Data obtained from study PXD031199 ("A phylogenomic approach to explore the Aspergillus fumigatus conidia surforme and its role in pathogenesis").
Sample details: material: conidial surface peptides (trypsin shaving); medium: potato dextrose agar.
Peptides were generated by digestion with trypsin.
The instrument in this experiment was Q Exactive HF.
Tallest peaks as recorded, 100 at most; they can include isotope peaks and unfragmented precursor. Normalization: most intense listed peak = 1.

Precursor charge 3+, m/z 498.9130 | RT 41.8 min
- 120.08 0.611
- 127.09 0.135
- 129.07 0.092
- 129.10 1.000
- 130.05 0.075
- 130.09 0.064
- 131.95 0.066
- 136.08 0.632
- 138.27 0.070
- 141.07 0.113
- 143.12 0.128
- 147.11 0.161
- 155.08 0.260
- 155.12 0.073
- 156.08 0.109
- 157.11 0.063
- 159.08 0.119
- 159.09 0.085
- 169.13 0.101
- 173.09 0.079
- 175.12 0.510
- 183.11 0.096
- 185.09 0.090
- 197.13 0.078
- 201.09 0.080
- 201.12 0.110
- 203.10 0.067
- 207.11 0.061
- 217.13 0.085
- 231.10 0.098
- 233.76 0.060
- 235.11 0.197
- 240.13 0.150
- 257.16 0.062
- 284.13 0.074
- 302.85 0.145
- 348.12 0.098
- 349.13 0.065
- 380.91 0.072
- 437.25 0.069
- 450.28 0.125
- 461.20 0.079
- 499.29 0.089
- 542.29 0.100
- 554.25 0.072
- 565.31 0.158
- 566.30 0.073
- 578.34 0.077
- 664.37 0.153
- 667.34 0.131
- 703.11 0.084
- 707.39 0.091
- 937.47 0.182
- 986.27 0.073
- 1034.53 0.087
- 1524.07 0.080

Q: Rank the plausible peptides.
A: M[Oxidation]AELPGSEVDFKR
Match probability: 0.99

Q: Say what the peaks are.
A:
  175.12 y1+
  450.28 y3+
  565.31 y4+
  664.37 y5+
  937.47 y8+
  1034.53 y9+
  348.12 b3+
  461.20 b4+
  157.11 y1-H2O+
  217.13 y3-NH3++
  155.08 b2-CH4SO+
  284.13 b3-CH4SO+
  120.08 immonium F